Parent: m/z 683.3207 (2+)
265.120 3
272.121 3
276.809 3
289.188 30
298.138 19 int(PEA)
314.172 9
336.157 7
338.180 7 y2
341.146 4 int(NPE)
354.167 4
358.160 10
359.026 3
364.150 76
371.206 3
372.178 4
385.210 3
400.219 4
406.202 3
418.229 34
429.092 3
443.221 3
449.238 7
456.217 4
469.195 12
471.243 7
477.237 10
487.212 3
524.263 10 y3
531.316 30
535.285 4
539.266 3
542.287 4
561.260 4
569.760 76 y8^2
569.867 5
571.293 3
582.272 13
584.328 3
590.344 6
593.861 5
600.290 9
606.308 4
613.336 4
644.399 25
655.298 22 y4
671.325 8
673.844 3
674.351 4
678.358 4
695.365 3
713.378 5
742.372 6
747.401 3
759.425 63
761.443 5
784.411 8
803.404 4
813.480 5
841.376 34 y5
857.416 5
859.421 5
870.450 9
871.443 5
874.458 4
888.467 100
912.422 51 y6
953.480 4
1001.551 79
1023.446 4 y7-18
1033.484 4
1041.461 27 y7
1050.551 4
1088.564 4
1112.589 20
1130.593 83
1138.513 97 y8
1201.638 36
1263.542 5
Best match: INPEAWMWYR (0.99)
Mass error: -4.9 ppm | Backbone bonds with an ion: 7 of 9 | Protein's organism: Myxococcus xanthus | Neutral mass: 1364.627 Da

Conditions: The sample was prepared from Myxococcus xanthus DK 1622. Experimental condition: strain: DK1622 background; material: cells. The digesting enzyme was trypsin. Instrument: Orbitrap Exploris 480; fragmentation: HCD.